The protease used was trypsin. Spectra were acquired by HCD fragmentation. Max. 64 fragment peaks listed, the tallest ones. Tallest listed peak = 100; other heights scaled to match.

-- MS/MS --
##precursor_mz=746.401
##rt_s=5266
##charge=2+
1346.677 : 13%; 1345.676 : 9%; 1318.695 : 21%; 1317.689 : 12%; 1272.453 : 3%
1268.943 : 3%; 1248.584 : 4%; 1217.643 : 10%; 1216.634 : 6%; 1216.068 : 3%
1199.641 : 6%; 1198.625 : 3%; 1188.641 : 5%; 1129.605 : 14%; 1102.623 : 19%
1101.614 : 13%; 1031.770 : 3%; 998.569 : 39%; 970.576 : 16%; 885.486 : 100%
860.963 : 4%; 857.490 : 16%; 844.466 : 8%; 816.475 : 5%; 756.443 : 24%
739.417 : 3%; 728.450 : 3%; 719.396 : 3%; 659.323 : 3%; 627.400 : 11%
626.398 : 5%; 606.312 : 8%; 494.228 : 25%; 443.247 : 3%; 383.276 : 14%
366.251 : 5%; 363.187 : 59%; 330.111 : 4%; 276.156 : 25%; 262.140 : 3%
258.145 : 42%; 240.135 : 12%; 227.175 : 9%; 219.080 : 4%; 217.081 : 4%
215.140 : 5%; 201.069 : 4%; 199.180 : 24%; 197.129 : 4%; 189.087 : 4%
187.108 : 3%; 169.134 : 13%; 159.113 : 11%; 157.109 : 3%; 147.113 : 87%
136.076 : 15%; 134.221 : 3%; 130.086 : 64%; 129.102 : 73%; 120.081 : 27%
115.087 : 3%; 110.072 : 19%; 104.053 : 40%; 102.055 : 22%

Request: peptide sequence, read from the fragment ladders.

Converting the precursor at m/z 746.401 (2+) to neutral mass gives 1490.787 Da.

y ions: C-terminus first, starting mass water plus a proton (19.018):
y1 147.113: +128.095 = K
y2 276.156: +129.043 = E
y3 363.187: +87.031 = S
y4 494.228: +131.041 = M
From the last y ion to the intact peptide (MH+): 997.57 = a gap, left open

b ions, from the N-terminus, starting at a proton (1.007):
b2 227.175: +226.168 = maybe L/I + L/I
b3 383.276: +156.101 = R
b5 627.400: +244.124 = a gap that may be F + P, or L/I + M (this step gives no order)
b6 756.443: +129.043 = E
b7 885.486: +129.043 = E
b8 998.569: +113.083 = L/I
b9 1129.605: +131.036 = M
b10 1216.634: +87.029 = S
b11 1345.676: +129.042 = E
From the end of the b ladder to the whole peptide (MH+, less water): 128.11 = K

Sequence with mass gaps: <gap 226.168>R<gap 244.124>EELMSEK. Each L may be isoleucine.

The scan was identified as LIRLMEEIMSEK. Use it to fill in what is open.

226.168 Da is LI, whose residues add up to 226.168.
244.124 Da is LM, whose residues add up to 244.125.
Whole peptide: calculated 1490.784 Da, measured 1490.787.

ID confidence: near certain
Marked peaks:
y1 +K: 147.113
y2 +E: 276.156
y3 +S: 363.187
y4 +M: 494.228
b2 +LI: 227.175
b3 +R: 383.276
b5 +LM: 627.400
b6 +E: 756.443
b7 +E: 885.486
b7²⁺: 443.247
b8 +I: 998.569
b9 +M: 1129.605
b10 +S: 1216.634
b11 +E: 1345.676
y1-H2O: 129.102
y1-NH3: 130.086
y2-H2O: 258.145
y10-NH3: 1248.584
b3-NH3: 366.251
b6-NH3: 739.417
b10-H2O: 1198.625
a2: 199.180
a6: 728.450
a7: 857.490
a8: 970.576
a9: 1101.614
a10: 1188.641
a11: 1317.689
int. SE-CO: 189.087
int. MS-H2O: 201.069
int. SE: 217.081
int. MS: 219.080
Imm-E: 102.055
Imm-M: 104.053
b11+i: 1346.677